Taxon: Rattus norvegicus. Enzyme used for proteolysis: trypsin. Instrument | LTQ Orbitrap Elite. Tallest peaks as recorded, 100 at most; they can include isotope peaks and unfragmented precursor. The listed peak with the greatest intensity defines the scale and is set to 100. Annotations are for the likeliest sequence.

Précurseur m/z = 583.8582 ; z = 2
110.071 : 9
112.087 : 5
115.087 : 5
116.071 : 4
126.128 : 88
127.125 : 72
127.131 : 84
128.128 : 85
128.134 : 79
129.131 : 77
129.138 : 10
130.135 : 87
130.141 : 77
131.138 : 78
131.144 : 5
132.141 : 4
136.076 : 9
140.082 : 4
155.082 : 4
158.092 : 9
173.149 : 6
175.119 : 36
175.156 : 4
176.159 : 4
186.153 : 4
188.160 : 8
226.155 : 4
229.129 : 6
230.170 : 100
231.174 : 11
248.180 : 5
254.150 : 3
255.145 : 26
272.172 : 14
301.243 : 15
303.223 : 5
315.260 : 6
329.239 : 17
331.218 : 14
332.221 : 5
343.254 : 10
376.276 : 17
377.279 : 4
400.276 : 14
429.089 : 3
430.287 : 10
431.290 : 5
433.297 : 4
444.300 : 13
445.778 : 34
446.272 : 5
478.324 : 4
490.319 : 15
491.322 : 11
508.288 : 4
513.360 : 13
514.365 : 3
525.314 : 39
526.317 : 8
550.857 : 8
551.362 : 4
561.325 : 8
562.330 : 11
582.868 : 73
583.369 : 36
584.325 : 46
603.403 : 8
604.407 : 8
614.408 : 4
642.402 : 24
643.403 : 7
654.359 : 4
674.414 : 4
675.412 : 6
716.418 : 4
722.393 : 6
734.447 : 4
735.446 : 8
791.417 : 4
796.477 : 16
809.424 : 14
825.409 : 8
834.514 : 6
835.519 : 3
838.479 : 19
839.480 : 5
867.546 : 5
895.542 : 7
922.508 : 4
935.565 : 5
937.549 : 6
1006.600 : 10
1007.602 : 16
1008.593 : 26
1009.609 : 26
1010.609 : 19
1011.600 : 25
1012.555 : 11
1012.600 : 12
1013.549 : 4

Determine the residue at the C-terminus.
Arginine, symbol R.

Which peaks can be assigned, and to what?
cleaved tag = 230.170 | tag reporter = 126.128 | tag reporter = 130.135 | tag reporter = 128.128 | tag reporter = 127.131 | tag reporter = 128.134 | tag reporter = 131.138 | tag reporter = 129.131 | tag reporter = 130.141 | tag reporter = 127.125 | y5 = 525.314 | y1 = 175.119 | y2-NH3 = 255.145 | b4 = 642.402 | y8 = 838.479 | b1 = 329.239 | b6 = 796.477 | a1 = 301.243 | y2 = 272.172 | b2 = 400.276 | b3 = 513.360 | cleaved tag 13C = 231.174 | tag reporter = 129.138 | y1-NH3 = 158.092 | y5 13C = 526.317 | b7 = 895.542 | b4 13C = 643.403 | tag reporter = 131.144 | imm(R-NH3) = 112.087 | y8 13C = 839.480 | a7 = 867.546 | a4 = 614.408 | y5-NH3 = 508.288 | tag reporter 13C = 132.141 | y6 = 654.359 | int PGV = 254.150 | b3 13C = 514.365

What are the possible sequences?
[+229.1629]-VAIEPGVPR
ID confidence: 0.99
Lower-ranked matches: none

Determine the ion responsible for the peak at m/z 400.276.
That's b2 at m/z 400.276, in other words the first 2 residues (VA), charge 1+.

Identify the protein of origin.
Sorbitol dehydrogenase (Sord, P27867), residues 92 to 100; number of other genes with the same peptide: 1.